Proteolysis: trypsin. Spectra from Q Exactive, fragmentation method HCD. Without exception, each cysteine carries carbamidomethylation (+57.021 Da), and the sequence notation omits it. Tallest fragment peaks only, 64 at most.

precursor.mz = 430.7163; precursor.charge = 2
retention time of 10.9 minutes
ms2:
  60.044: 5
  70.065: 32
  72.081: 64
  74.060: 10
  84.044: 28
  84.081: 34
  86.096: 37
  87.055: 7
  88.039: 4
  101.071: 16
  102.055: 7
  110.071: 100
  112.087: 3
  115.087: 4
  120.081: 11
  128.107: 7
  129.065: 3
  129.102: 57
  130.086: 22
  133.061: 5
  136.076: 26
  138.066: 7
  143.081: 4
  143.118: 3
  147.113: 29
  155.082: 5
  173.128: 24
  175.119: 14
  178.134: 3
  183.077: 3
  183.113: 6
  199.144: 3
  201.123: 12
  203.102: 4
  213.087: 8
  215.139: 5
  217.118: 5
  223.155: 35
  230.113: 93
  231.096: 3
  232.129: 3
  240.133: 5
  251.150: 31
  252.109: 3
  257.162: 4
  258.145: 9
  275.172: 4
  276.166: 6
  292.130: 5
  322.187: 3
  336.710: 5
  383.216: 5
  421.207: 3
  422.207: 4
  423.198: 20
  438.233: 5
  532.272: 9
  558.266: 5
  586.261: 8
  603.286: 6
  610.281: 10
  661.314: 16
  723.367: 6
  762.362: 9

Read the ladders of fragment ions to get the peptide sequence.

With m/z 430.7163 and charge 2+, the precursor has a neutral mass of 859.418 Da.

y series, C-terminal residue first, counted from water plus a proton (19.018):
y1 147.113: +128.095 = K
y2 275.172: +128.059 = Q
y3 438.233: +163.061 = Y
y5 610.281: +172.048 = a gap consistent with D + G
y6 723.367: +113.086 = L/I
Going from the last y ion to the whole peptide (MH+): 137.06 = H

The b ions, taken from the N-terminus, build up from a proton (1.007):
b2 251.150: +250.143 = a gap consistent with H + L/I
b4 423.198: +172.048 = a gap consistent with D + G
b5 586.261: +163.063 = Y
Interval from the last b ion to the full peptide (MH+ less H2O): 256.15 = a gap consistent with K + Q

Together the steps give HL[172.048 Da]YQK, with each open stretch written as its mass. L = Leu or Ile.

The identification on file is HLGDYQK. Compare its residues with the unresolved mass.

Gap 172.048 -> GD (172.048)
Calculated mass 859.419 Da; observed 859.418 Da.

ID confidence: 0.99
Explained peaks:
- 147.113: y1
- 275.172: y2
- 438.233: y3
- 610.281: y5
- 723.367: y6
- 251.150: b2
- 423.198: b4
- 586.261: b5
- 129.102: y1-H2O
- 130.086: y1-NH3
- 257.162: y2-H2O
- 258.145: y2-NH3
- 421.207: y3-NH3
- 223.155: a2
- 558.266: a5
- 422.207: p-NH3++
- 84.044: immonium Q-NH3
- 84.081: immonium K-NH3
- 86.096: immonium L/I
- 88.039: immonium D
- 101.071: immonium Q
- 110.071: immonium H
- 136.076: immonium Y